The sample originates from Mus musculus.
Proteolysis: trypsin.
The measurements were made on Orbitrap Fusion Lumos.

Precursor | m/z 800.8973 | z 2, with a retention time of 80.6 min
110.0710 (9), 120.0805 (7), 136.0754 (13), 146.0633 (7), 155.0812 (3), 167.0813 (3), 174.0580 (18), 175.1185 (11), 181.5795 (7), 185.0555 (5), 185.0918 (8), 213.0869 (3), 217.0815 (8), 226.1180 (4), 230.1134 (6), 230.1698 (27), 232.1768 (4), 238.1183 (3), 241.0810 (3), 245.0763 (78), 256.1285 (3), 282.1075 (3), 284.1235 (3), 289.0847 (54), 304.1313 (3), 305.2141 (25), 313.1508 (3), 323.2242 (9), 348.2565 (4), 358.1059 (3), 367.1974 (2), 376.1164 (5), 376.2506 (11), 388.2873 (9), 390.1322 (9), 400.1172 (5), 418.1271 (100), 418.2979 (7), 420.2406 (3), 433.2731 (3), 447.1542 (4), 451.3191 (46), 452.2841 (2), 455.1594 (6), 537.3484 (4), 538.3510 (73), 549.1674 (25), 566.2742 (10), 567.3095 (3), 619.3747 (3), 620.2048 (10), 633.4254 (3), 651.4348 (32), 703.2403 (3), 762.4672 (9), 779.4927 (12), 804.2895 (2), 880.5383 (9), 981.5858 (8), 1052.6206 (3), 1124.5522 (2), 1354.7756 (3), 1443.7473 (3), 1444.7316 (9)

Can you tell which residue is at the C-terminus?
That is lysine (K).

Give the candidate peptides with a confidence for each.
* (+42.01)-MDEMATTQISK(+304.21)	firm

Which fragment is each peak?
a1: 146.06
b1: 174.06
int DE-CO: 217.08
int TQ: 230.11
int DE: 245.08
b2: 289.08
int MAT: 304.13
tag ion: 305.21
int DEM-H2O: 358.11
int DEM: 376.12
a3: 390.13
b3-H2O: 400.12
b3: 418.13
int DEMA: 447.15
y1: 451.32
y2: 538.35
b4: 549.17
b5: 620.20
y3-H2O: 633.43
y3: 651.43
b6-H2O: 703.24
y4-NH3: 762.47
y4: 779.49
b7-H2O: 804.29
y5: 880.54
y6: 981.59
y7: 1052.62

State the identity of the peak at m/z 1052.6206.
Identity of m/z 1052.6206: y7 - the last 7 residues (ATTQISK), charge 1+.

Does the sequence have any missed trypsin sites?
There are none.

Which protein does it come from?
Plastin-3 (Pls3, Q99K51), residues 1 to 11.